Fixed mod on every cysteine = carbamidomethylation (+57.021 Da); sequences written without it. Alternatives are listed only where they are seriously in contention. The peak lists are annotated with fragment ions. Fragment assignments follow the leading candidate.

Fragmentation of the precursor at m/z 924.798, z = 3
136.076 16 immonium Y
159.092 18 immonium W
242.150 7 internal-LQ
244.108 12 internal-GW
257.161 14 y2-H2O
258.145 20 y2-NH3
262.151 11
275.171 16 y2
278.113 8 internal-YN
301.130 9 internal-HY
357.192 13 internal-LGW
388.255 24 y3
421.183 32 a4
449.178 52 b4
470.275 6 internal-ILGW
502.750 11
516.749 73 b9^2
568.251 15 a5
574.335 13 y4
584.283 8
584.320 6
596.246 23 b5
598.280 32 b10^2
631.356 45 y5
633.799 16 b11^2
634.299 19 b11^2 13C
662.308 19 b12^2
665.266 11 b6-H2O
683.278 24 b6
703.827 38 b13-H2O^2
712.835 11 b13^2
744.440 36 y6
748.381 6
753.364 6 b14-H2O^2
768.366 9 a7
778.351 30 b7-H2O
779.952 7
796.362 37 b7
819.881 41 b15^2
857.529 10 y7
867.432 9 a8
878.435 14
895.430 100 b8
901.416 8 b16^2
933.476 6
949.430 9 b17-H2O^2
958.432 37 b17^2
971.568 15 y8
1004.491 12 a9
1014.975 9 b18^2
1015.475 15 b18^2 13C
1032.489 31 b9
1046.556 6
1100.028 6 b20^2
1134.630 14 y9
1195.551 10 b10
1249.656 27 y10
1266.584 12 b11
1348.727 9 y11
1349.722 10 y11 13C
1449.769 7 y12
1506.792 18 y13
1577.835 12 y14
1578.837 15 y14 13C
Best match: (-17.03)-QEAHFSLVHYAGTVDYNILGWLQK
Est. probability: 99%
Modifications: cyclisation to pyroglutamate on the N-terminus
Formula: C130H186N32O36
Calculated mass: 2771.3708 Da
Bond coverage: 19 of 23
Order taken from the database: Q1-H4, Q23-K24

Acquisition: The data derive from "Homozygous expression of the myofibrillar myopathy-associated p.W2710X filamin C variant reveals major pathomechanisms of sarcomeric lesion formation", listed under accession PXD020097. The sample under study is from Mus musculus. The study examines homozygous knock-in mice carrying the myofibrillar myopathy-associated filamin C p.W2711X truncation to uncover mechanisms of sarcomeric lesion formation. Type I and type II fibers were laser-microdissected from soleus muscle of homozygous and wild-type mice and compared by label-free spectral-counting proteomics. Proteolysis: trypsin. Instrument of acquisition: Q Exactive.